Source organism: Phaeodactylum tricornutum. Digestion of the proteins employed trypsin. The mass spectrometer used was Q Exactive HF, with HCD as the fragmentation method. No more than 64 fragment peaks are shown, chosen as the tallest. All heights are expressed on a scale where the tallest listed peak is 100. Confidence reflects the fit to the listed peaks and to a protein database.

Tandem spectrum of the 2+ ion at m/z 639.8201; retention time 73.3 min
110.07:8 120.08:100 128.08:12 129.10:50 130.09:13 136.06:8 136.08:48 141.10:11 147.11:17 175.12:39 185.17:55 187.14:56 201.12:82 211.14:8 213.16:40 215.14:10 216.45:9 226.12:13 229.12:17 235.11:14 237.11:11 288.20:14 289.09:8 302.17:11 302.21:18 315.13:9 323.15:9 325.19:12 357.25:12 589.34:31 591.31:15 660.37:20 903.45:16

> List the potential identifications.
DIFNEAATELR
ID confidence: 99%

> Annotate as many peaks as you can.
120.08 -> imm. F; 175.12 -> y1; 201.12 -> a2; 229.12 -> b2; 288.20 -> y2; 315.13 -> internal-NEA; 589.34 -> y5; 660.37 -> y6; 903.45 -> y8

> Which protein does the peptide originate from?
NADH dehydrogenase [ubiquinone] 1 beta subcomplex subunit 9 (PTTT1_LOCUS53143, A0A8J9TZR8), residues 21 to 31.

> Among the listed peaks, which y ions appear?
y1, y2, y5, y6 and y8.

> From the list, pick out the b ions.
b2.

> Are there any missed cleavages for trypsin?
There are none.